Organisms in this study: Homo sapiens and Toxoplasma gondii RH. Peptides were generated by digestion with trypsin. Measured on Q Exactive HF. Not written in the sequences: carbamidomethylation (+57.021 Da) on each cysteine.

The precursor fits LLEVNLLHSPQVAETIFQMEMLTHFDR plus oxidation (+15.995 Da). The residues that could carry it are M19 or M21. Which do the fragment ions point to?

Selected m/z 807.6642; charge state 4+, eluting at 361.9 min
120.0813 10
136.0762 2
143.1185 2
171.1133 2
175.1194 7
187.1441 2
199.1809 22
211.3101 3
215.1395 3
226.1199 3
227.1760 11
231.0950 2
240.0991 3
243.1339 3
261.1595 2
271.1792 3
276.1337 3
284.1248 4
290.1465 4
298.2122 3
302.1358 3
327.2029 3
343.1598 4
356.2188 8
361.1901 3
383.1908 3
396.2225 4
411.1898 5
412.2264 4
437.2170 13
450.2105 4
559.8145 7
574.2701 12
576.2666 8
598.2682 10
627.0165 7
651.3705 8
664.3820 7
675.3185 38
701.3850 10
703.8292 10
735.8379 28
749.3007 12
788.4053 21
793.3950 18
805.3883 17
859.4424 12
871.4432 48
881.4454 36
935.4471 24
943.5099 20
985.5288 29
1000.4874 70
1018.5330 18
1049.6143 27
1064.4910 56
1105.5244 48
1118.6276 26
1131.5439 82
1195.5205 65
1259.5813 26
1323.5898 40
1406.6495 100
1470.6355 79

Localized to M21: LLEVNLLHSPQVAETIFQMEM[Oxidation]LTHFDR. It is M21, and not M19, that fits y7 at 935.4471 and y8 at 1064.4910.

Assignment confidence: almost certain
Labelled peaks: 1406.6495 = y11-CH4SO; 1470.6355 = y11; 1000.4874 = y8-CH4SO; 1195.5205 = y9; 1064.4910 = y8; 871.4432 = y7-CH4SO; 1323.5898 = y10; 675.3185 = y5; 735.8379 = y11++; 1259.5813 = y10-CH4SO; 935.4471 = y7; 199.1809 = a2; 788.4053 = y6; 437.2170 = y3; 574.2701 = y4; 227.1760 = b2; 120.0813 = immonium F; 703.8292 = y11-CH4SO++; 598.2682 = y9++; 356.2188 = b3; 175.1194 = y1; 450.2105 = HSPQ internal; 290.1465 = y2; 284.1248 = AET-H2O internal; 343.1598 = EVN internal; 396.2225 = PQVA internal; 327.2029 = VNL internal; 302.1358 = AET internal